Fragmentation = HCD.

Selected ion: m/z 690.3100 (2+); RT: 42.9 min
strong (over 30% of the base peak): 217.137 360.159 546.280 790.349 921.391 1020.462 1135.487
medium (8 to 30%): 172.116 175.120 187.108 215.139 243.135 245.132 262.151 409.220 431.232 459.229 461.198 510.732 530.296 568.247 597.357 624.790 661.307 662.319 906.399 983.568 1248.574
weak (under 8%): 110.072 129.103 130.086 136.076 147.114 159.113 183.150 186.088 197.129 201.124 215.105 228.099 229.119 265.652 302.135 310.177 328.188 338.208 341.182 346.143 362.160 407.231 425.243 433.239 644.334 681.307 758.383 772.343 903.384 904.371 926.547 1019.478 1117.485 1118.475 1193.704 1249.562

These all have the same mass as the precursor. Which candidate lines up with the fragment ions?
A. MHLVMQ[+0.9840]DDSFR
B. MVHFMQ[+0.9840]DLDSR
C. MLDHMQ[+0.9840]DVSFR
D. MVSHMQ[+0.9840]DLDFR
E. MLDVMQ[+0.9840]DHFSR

Option E, MLDVMQ[+0.9840]DHFSR. A count of matched b and y ions gives 4 for A, 5 for B, 10 for C, 3 for D and 18 for E.

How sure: confident
Assigned peaks:
110.07,Imm-H
175.12,y1
187.11,internal-DV-CO
201.12,internal-LD-CO
215.11,internal-DV
217.14,a2
229.12,internal-LD
245.13,b2
262.15,y2
328.19,internal-LDV
346.14,internal-DVM
360.16,b3
409.22,y3
431.23,a4
459.23,b4
461.20,y7++
510.73,y8++
546.28,y4
568.25,y9++
624.79,y10++
661.31,y5
681.31,p-H2O++
772.34,y6-H2O
790.35,y6
903.38,y7-H2O
904.37,y7-NH3
921.39,y7
1020.46,y8
1117.49,y9-H2O
1118.48,b9
1135.49,y9
1248.57,y10